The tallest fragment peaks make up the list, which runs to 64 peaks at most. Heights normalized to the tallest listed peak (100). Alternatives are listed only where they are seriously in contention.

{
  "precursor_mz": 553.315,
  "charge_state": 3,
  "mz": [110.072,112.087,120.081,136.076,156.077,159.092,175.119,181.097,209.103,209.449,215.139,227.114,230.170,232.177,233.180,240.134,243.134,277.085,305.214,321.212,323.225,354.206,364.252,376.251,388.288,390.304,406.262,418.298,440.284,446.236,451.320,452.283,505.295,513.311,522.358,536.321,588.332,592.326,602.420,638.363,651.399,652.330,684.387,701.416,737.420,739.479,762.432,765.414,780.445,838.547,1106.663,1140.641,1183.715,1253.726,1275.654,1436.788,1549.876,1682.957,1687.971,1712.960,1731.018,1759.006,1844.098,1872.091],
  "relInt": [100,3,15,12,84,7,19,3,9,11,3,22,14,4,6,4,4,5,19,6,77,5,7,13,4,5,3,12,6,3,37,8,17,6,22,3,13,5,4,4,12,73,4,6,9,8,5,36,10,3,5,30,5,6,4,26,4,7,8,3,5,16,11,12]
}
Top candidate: (+304.21)-AEM(+15.99)LLEEAK(+304.21) - confident, 99%
Formula: C60[13C]14H126N12[15N]4O23S
Explained intensity: 30%
Protein: Laminin subunit beta-1 (LAMB1, P07942)
Location: 1571-1579
Protein's organism: Homo sapiens
Measured neutral mass: 1656.923 Da
Marked peaks: {"tag ion": 305.214, "b1": 376.251, "y1": 451.320, "b2": 505.295, "y2": 522.358, "b3-CH4SO": 588.332, "y3": 651.399, "b3": 652.330, "b4-CH4SO": 701.416, "a4": 737.420, "y4-H2O": 762.432, "b4": 765.414, "y4": 780.445}

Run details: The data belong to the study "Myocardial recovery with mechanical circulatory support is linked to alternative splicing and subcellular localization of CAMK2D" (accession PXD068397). Organism of origin: Homo sapiens. enzyme=trypsin. Mass spectrometer used: Q Exactive HF-X. Fragment m/z values are singly charged equivalents where a charge could be assigned, and as recorded otherwise.